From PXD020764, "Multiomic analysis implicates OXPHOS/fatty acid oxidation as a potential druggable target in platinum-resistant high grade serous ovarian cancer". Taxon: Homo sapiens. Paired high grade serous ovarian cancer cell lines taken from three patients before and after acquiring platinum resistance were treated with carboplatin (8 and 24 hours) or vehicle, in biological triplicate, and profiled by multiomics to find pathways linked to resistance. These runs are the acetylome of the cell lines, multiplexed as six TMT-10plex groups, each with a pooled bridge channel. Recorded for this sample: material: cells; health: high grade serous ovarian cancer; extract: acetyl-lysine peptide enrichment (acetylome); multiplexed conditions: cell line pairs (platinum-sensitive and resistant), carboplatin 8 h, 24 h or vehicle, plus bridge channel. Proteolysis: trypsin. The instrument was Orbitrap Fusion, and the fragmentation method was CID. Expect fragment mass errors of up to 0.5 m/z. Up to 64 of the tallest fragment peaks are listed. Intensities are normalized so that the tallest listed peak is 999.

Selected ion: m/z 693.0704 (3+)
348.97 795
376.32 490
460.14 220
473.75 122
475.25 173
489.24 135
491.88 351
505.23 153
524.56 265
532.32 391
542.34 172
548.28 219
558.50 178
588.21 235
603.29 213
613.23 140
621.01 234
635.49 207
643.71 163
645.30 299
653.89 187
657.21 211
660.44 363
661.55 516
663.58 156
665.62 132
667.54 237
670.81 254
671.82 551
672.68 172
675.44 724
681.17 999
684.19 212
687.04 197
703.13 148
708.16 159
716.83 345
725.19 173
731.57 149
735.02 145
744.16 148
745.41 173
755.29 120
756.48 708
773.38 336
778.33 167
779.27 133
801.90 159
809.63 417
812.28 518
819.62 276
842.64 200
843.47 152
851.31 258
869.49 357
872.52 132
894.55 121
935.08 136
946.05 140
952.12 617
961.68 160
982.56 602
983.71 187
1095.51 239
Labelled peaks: {"y4": 460.14, "y8++ or b8++": 491.88, "b4": 542.34, "y9++ or b9++": 548.28, "y5": 588.21, "y11++": 661.55, "precursor-H2O+++": 687.04, "y6": 725.19, "b12++": 745.41, "b6": 756.48, "b13++": 809.63, "y7": 812.28, "b7": 869.49, "b15++": 894.55, "b16++": 952.12, "b8": 982.56, "b8 13C": 983.71, "y9": 1095.51}
Sequence: (tmt)-VAAAVDLIIK(ac)SHQGLDR
Confidence in the match: 99%
Not ruled out: -
Modified residues: a TMT 6/10/11-plex tag on the N-terminus and acetylation on K10
Calculated monoisotopic mass: 2076.1894 Da
Error: -0.0 ppm
Explained intensity: 34%
Cleavages seen: 10 of 16
Source protein: Fatty acid synthase (FASN, P49327)
Protein positions: 2397-2413
Organism: Homo sapiens